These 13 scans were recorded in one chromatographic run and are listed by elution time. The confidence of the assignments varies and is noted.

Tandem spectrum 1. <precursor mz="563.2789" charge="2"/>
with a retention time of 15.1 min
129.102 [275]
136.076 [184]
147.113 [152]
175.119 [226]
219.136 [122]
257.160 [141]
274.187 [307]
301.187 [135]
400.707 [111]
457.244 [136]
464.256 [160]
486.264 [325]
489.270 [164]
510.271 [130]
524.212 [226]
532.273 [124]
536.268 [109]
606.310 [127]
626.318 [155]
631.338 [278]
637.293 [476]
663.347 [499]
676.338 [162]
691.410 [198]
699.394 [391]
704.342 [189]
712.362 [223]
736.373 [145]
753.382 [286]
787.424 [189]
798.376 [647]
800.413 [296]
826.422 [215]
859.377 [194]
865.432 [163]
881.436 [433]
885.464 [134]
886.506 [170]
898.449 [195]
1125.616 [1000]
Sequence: (fo)-SVLGDHVDQK
Match probability: 0.85
Elemental formula: C47H76N14O18 | Precursor mass error: -2.6 ppm | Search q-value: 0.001 | Species: Chlamydomonas reinhardtii | Precursor neutral mass: 1124.543 Da
Ion assignments:
129.102 [275] = y1-H2O
136.076 [184] = ?
147.113 [152] = y1
175.119 [226] = ?
219.136 [122] = ?
257.160 [141] = y2-H2O
274.187 [307] = ?
301.187 [135] = ?
400.707 [111] = ?
457.244 [136] = ?
464.256 [160] = ?
486.264 [325] = ?
489.270 [164] = y4
510.271 [130] = ?
524.212 [226] = ?
532.273 [124] = ?
536.268 [109] = ?
606.310 [127] = ?
626.318 [155] = y5
631.338 [278] = ?
637.293 [476] = b6
663.347 [499] = ?
676.338 [162] = ?
691.410 [198] = ?
699.394 [391] = ?
704.342 [189] = ?
712.362 [223] = ?
736.373 [145] = b7
753.382 [286] = ?
787.424 [189] = ?
798.376 [647] = y7
800.413 [296] = ?
826.422 [215] = ?
859.377 [194] = ?
865.432 [163] = ?
881.436 [433] = ?
885.464 [134] = ?
886.506 [170] = ?
898.449 [195] = ?
1125.616 [1000] = ?

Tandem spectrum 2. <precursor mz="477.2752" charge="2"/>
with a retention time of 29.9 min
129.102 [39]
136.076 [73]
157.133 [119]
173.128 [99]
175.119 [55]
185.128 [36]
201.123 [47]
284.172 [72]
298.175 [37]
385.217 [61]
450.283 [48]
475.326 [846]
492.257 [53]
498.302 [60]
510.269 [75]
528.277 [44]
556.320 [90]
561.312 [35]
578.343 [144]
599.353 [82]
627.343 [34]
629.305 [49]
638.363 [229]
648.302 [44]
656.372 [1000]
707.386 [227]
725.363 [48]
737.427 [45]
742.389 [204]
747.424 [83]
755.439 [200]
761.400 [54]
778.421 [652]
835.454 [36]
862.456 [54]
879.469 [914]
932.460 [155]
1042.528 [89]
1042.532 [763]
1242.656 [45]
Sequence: (fo)-GLVGTLTHK
Match probability: 0.80
Precursor neutral mass: 952.536 Da
Ion assignments:
129.102 [39] = y1-H2O
136.076 [73] = ?
157.133 [119] = ?
173.128 [99] = ?
175.119 [55] = ?
185.128 [36] = ?
201.123 [47] = ?
284.172 [72] = y2
298.175 [37] = b3
385.217 [61] = y3
450.283 [48] = ?
475.326 [846] = ?
492.257 [53] = ?
498.302 [60] = y4
510.269 [75] = ?
528.277 [44] = ?
556.320 [90] = ?
561.312 [35] = ?
578.343 [144] = ?
599.353 [82] = y5
627.343 [34] = ?
629.305 [49] = ?
638.363 [229] = y6-H2O
648.302 [44] = ?
656.372 [1000] = y6
707.386 [227] = ?
725.363 [48] = ?
737.427 [45] = y7-H2O
742.389 [204] = ?
747.424 [83] = ?
755.439 [200] = y7
761.400 [54] = ?
778.421 [652] = ?
835.454 [36] = ?
862.456 [54] = ?
879.469 [914] = ?
932.460 [155] = ?
1042.528 [89] = ?
1042.532 [763] = ?
1242.656 [45] = ?

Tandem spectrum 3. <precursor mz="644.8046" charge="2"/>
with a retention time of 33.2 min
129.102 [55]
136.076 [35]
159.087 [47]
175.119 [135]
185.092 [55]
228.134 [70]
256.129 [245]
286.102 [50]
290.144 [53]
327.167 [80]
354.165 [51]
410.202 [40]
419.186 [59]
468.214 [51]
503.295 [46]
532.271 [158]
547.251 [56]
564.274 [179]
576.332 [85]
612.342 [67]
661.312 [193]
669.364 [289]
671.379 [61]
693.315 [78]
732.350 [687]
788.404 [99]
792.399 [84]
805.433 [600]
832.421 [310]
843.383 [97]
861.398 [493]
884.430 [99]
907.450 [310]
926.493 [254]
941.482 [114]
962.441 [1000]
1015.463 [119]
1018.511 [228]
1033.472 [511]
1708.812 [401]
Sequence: (fo)-VGAATEAELEDR
Match probability: 0.85
Elemental formula: C52H85N15O23 | Precursor mass error: +0.3 ppm | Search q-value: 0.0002 | Precursor neutral mass: 1287.595 Da
Ion assignments:
129.102 [55] = ?
136.076 [35] = ?
159.087 [47] = ?
175.119 [135] = y1
185.092 [55] = b2
228.134 [70] = a3
256.129 [245] = b3
286.102 [50] = ?
290.144 [53] = y2
327.167 [80] = b4
354.165 [51] = ?
410.202 [40] = b5-H2O
419.186 [59] = y3
468.214 [51] = ?
503.295 [46] = ?
532.271 [158] = y4
547.251 [56] = ?
564.274 [179] = ?
576.332 [85] = ?
612.342 [67] = ?
661.312 [193] = y5
669.364 [289] = ?
671.379 [61] = ?
693.315 [78] = ?
732.350 [687] = y6
788.404 [99] = ?
792.399 [84] = ?
805.433 [600] = ?
832.421 [310] = ?
843.383 [97] = y7-H2O
861.398 [493] = y7
884.430 [99] = ?
907.450 [310] = ?
926.493 [254] = ?
941.482 [114] = ?
962.441 [1000] = y8
1015.463 [119] = y9-H2O
1018.511 [228] = ?
1033.472 [511] = y9
1708.812 [401] = ?

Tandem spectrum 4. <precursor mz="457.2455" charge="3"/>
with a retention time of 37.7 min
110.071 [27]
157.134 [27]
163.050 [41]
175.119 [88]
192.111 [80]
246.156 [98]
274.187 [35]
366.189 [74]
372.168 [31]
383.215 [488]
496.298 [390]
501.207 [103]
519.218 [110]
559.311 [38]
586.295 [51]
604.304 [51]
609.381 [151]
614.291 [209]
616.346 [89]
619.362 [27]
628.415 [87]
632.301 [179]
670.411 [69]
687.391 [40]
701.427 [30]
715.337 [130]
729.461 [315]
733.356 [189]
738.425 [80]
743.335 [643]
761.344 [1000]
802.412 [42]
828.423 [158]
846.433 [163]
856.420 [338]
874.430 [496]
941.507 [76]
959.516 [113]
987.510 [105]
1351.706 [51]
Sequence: FPKDSGLEIHAR
Match probability: 0.80
Next best: FPKDSGELIHAR (prob. 0.10)
The peaks leave doubt about the order of one residue pair.
Precursor neutral mass: 1368.715 Da
Ion assignments for the leading candidate:
110.071 [27] = imm(H)
157.134 [27] = ?
163.050 [41] = ?
175.119 [88] = y1
192.111 [80] = y3++
246.156 [98] = y2
274.187 [35] = ?
366.189 [74] = y3-NH3
372.168 [31] = ?
383.215 [488] = y3
496.298 [390] = y4
501.207 [103] = ?
519.218 [110] = ?
559.311 [38] = ?
586.295 [51] = ?
604.304 [51] = ?
609.381 [151] = ?
614.291 [209] = b6-H2O
616.346 [89] = ?
619.362 [27] = ?
628.415 [87] = ?
632.301 [179] = b6
670.411 [69] = ?
687.391 [40] = ?
701.427 [30] = ?
715.337 [130] = ?
729.461 [315] = ?
733.356 [189] = ?
738.425 [80] = y6
743.335 [643] = ?
761.344 [1000] = ?
802.412 [42] = ?
828.423 [158] = ?
846.433 [163] = a8
856.420 [338] = b8-H2O
874.430 [496] = b8
941.507 [76] = ?
959.516 [113] = a9
987.510 [105] = b9
1351.706 [51] = ?

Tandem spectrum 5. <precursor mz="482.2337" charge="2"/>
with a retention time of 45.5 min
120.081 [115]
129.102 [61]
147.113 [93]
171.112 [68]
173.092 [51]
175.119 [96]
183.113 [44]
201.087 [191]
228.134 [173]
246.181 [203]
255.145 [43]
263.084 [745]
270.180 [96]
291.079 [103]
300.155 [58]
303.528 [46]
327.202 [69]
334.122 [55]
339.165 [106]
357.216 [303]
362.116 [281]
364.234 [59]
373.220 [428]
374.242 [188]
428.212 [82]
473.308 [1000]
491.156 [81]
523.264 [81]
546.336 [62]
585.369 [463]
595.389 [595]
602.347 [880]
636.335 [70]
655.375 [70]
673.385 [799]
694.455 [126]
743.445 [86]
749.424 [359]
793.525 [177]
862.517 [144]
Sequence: C(pyrocam)FAEVQVK
Match probability: 0.75
Precursor neutral mass: 962.453 Da
Ion assignments:
120.081 [115] = imm(F)
129.102 [61] = y1-H2O
147.113 [93] = y1
171.112 [68] = ?
173.092 [51] = int. AE-CO
175.119 [96] = ?
183.113 [44] = ?
201.087 [191] = int. AE
228.134 [173] = int. VQ
246.181 [203] = y2
255.145 [43] = ?
263.084 [745] = a2
270.180 [96] = ?
291.079 [103] = b2
300.155 [58] = int. AEV
303.528 [46] = ?
327.202 [69] = int. VQV
334.122 [55] = a3
339.165 [106] = ?
357.216 [303] = y3-NH3
362.116 [281] = b3
364.234 [59] = ?
373.220 [428] = ?
374.242 [188] = y3
428.212 [82] = int. AEVQ
473.308 [1000] = y4
491.156 [81] = b4
523.264 [81] = ?
546.336 [62] = ?
585.369 [463] = ?
595.389 [595] = ?
602.347 [880] = y5
636.335 [70] = ?
655.375 [70] = y6-H2O
673.385 [799] = y6
694.455 [126] = ?
743.445 [86] = ?
749.424 [359] = ?
793.525 [177] = ?
862.517 [144] = ?

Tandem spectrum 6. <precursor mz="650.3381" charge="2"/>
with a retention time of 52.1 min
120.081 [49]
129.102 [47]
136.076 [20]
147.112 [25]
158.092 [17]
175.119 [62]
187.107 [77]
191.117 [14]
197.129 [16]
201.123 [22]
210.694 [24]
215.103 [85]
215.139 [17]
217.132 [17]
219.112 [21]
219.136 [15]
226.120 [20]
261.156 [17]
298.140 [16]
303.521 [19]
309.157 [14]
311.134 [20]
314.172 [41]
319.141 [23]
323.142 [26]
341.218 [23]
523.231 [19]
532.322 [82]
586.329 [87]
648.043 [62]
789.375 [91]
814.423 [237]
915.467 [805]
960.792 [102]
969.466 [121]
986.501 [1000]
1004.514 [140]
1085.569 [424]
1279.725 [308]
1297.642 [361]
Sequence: DVVATD(-h2o)ANPFLR
Match probability: 0.85
Elemental formula: C58H90N16O18 | Precursor mass error: -0.2 ppm | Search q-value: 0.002 | Species: Chlamydomonas reinhardtii | Precursor neutral mass: 1298.662 Da
Ion assignments:
120.081 [49] = imm(F)
129.102 [47] = ?
136.076 [20] = ?
147.112 [25] = ?
158.092 [17] = y1-NH3
175.119 [62] = y1
187.107 [77] = a2
191.117 [14] = ?
197.129 [16] = ?
201.123 [22] = ?
210.694 [24] = ?
215.103 [85] = b2
215.139 [17] = ?
217.132 [17] = ?
219.112 [21] = ?
219.136 [15] = ?
226.120 [20] = ?
261.156 [17] = ?
298.140 [16] = ?
303.521 [19] = ?
309.157 [14] = ?
311.134 [20] = ?
314.172 [41] = b3
319.141 [23] = ?
323.142 [26] = ?
341.218 [23] = ?
523.231 [19] = ?
532.322 [82] = y4
586.329 [87] = ?
648.043 [62] = ?
789.375 [91] = ?
814.423 [237] = y7
915.467 [805] = y8
960.792 [102] = ?
969.466 [121] = y9-NH3
986.501 [1000] = y9
1004.514 [140] = ?
1085.569 [424] = y10
1279.725 [308] = ?
1297.642 [361] = ?

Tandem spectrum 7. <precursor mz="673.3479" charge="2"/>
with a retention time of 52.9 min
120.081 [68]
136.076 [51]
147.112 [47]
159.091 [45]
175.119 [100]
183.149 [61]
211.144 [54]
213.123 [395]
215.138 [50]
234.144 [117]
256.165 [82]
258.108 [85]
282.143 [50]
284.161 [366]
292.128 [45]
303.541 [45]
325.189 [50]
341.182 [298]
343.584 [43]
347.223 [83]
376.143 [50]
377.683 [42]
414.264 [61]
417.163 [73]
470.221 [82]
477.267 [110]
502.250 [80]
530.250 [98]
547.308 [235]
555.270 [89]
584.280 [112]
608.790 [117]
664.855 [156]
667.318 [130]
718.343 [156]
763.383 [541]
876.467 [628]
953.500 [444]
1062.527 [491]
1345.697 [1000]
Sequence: (fo)-LAAGELSEAELSK
Match probability: 0.90
Elemental formula: C57H96N14O23 | Precursor mass error: +2.9 ppm | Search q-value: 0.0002 | Species: Chlamydomonas reinhardtii | Precursor neutral mass: 1344.681 Da
Ion assignments:
120.081 [68] = ?
136.076 [51] = ?
147.112 [47] = y1
159.091 [45] = ?
175.119 [100] = ?
183.149 [61] = ?
211.144 [54] = ?
213.123 [395] = b2
215.138 [50] = ?
234.144 [117] = y2
256.165 [82] = a3
258.108 [85] = int. AGE
282.143 [50] = ?
284.161 [366] = b3
292.128 [45] = ?
303.541 [45] = ?
325.189 [50] = ?
341.182 [298] = b4
343.584 [43] = ?
347.223 [83] = ?
376.143 [50] = ?
377.683 [42] = ?
414.264 [61] = ?
417.163 [73] = int. SEAE
470.221 [82] = b5
477.267 [110] = ?
502.250 [80] = ?
530.250 [98] = ?
547.308 [235] = y5
555.270 [89] = ?
584.280 [112] = ?
608.790 [117] = ?
664.855 [156] = ?
667.318 [130] = ?
718.343 [156] = ?
763.383 [541] = y7
876.467 [628] = y8
953.500 [444] = ?
1062.527 [491] = y10
1345.697 [1000] = ?

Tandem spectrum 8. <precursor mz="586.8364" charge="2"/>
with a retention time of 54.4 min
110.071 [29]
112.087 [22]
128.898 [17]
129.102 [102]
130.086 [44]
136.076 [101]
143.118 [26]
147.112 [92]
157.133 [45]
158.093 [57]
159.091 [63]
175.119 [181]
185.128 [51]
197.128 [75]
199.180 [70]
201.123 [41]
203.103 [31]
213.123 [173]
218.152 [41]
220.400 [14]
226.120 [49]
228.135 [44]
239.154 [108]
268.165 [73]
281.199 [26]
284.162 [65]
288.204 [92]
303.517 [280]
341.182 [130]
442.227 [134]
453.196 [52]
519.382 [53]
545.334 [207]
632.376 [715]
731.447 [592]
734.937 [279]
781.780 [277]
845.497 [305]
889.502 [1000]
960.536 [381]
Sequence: (fo)-LAAGTVSASVLR
Match probability: 0.90
Elemental formula: C50H89N15O17 | Precursor mass error: +1.8 ppm | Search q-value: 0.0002 | Species: Chlamydomonas reinhardtii | Precursor neutral mass: 1171.658 Da
Ion assignments:
110.071 [29] = ?
112.087 [22] = imm(R-NH3)
128.898 [17] = ?
129.102 [102] = ?
130.086 [44] = ?
136.076 [101] = ?
143.118 [26] = ?
147.112 [92] = ?
157.133 [45] = ?
158.093 [57] = y1-NH3
159.091 [63] = ?
175.119 [181] = y1
185.128 [51] = a2
197.128 [75] = ?
199.180 [70] = ?
201.123 [41] = int. TV
203.103 [31] = ?
213.123 [173] = b2
218.152 [41] = ?
220.400 [14] = ?
226.120 [49] = ?
228.135 [44] = ?
239.154 [108] = ?
268.165 [73] = ?
281.199 [26] = ?
284.162 [65] = b3
288.204 [92] = y2
303.517 [280] = ?
341.182 [130] = b4
442.227 [134] = b5
453.196 [52] = ?
519.382 [53] = ?
545.334 [207] = y5
632.376 [715] = y6
731.447 [592] = y7
734.937 [279] = ?
781.780 [277] = ?
845.497 [305] = ?
889.502 [1000] = y9
960.536 [381] = y10

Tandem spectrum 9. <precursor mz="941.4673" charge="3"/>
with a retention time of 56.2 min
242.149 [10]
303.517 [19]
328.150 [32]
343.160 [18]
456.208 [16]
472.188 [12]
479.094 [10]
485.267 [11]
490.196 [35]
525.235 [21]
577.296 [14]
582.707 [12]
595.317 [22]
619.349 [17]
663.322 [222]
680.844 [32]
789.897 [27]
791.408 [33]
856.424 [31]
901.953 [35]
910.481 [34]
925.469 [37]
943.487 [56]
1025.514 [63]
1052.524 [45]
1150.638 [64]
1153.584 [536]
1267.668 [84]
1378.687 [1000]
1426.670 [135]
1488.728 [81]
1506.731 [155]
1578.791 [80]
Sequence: (fo)-SINM(ox)GTLSGVQLAQPQTNFKPYGGNR
Match probability: 0.35
Precursor neutral mass: 2821.380 Da
Ion assignments:
242.149 [10] = int. QL
303.517 [19] = ?
328.150 [32] = ?
343.160 [18] = b3
456.208 [16] = ?
472.188 [12] = b4-H2O
479.094 [10] = ?
485.267 [11] = ?
490.196 [35] = b4
525.235 [21] = ?
577.296 [14] = y10++
582.707 [12] = ?
595.317 [22] = ?
619.349 [17] = ?
663.322 [222] = y6
680.844 [32] = y12-H2O++
789.897 [27] = ?
791.408 [33] = y7
856.424 [31] = ?
901.953 [35] = ?
910.481 [34] = ?
925.469 [37] = ?
943.487 [56] = ?
1025.514 [63] = ?
1052.524 [45] = y9
1150.638 [64] = ?
1153.584 [536] = y10
1267.668 [84] = ?
1378.687 [1000] = y12
1426.670 [135] = ?
1488.728 [81] = y13-H2O
1506.731 [155] = y13
1578.791 [80] = ?

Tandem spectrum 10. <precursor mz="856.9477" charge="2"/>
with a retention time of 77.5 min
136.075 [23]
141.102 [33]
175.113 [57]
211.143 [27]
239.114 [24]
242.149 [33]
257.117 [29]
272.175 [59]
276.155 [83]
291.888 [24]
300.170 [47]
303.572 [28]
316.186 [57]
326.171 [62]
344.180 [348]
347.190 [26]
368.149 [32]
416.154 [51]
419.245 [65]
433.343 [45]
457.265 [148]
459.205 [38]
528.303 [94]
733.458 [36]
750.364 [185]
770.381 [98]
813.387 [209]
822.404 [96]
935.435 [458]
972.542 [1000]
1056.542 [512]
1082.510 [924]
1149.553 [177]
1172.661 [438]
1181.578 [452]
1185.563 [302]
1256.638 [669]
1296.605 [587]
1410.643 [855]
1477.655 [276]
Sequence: unknown
Precursor neutral mass: 1711.881 Da

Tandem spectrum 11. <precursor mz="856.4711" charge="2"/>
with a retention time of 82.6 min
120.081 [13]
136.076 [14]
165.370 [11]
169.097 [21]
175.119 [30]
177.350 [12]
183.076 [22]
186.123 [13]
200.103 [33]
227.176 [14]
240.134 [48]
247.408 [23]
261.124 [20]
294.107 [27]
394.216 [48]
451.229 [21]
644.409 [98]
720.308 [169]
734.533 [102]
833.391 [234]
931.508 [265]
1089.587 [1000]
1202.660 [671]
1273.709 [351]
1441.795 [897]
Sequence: AAGAPAAISAATDALATLR
Match probability: 0.90
Elemental formula: C73H126N22O25 | Precursor mass error: +0.7 ppm | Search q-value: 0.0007 | Species: Chlamydomonas reinhardtii | Precursor neutral mass: 1710.928 Da
Ion assignments:
120.081 [13] = ?
136.076 [14] = ?
165.370 [11] = ?
169.097 [21] = int. AP
175.119 [30] = y1
177.350 [12] = ?
183.076 [22] = ?
186.123 [13] = ?
200.103 [33] = b3
227.176 [14] = ?
240.134 [48] = int. APA
247.408 [23] = ?
261.124 [20] = ?
294.107 [27] = ?
394.216 [48] = ?
451.229 [21] = ?
644.409 [98] = y6
720.308 [169] = ?
734.533 [102] = ?
833.391 [234] = ?
931.508 [265] = y9
1089.587 [1000] = y11
1202.660 [671] = y12
1273.709 [351] = y13
1441.795 [897] = y15

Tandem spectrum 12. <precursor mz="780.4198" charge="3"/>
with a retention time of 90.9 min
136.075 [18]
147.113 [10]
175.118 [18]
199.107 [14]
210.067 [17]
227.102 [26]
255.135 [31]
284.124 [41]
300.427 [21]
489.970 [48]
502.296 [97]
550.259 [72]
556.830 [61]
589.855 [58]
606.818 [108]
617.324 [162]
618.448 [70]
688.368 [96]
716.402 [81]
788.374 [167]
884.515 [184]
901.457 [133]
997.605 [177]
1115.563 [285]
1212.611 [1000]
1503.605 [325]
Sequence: WAM(ox)LAAAGILIPEGLQAN(deam)GANIK
Match probability: 0.90
Elemental formula: C105H171N27O31S | Precursor mass error: +0.9 ppm | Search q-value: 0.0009 | Species: Chlamydomonas reinhardtii | Precursor neutral mass: 2338.238 Da
Ion assignments:
136.075 [18] = ?
147.113 [10] = y1
175.118 [18] = ?
199.107 [14] = int. PE-CO
210.067 [17] = ?
227.102 [26] = int. PE
255.135 [31] = ?
284.124 [41] = int. PEG
300.427 [21] = ?
489.970 [48] = ?
502.296 [97] = y5
550.259 [72] = ?
556.830 [61] = ?
589.855 [58] = ?
606.818 [108] = y12++
617.324 [162] = y6
618.448 [70] = ?
688.368 [96] = y7
716.402 [81] = ?
788.374 [167] = b8
884.515 [184] = ?
901.457 [133] = b9
997.605 [177] = ?
1115.563 [285] = y11
1212.611 [1000] = y12
1503.605 [325] = ?

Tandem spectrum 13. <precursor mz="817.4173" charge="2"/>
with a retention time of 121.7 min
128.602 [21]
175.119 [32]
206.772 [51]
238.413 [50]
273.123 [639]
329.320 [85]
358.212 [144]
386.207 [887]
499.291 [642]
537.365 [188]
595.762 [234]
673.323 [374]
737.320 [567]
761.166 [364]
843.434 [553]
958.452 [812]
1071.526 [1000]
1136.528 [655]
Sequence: (fo)-FPILLDAVASEM(ox)QR
Match probability: 0.40
Precursor neutral mass: 1632.820 Da
Ion assignments:
128.602 [21] = ?
175.119 [32] = y1
206.772 [51] = ?
238.413 [50] = ?
273.123 [639] = b2
329.320 [85] = ?
358.212 [144] = a3
386.207 [887] = b3
499.291 [642] = b4
537.365 [188] = ?
595.762 [234] = ?
673.323 [374] = y6-CH4SO
737.320 [567] = y6
761.166 [364] = ?
843.434 [553] = y8-CH4SO
958.452 [812] = y9-CH4SO
1071.526 [1000] = ?
1136.528 [655] = ?

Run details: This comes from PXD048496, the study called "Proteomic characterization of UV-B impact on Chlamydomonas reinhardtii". The sample analysed here came from Chlamydomonas reinhardtii. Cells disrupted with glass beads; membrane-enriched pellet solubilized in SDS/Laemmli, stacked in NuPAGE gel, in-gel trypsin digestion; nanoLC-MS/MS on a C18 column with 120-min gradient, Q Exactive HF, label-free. Experimental condition: material: cells, membrane-enriched pellet; treatment: control (UV-B blocked); time: 16 h; medium: High Salt Medium. Proteins were proteolysed with trypsin. These spectra were measured on Q Exactive HF.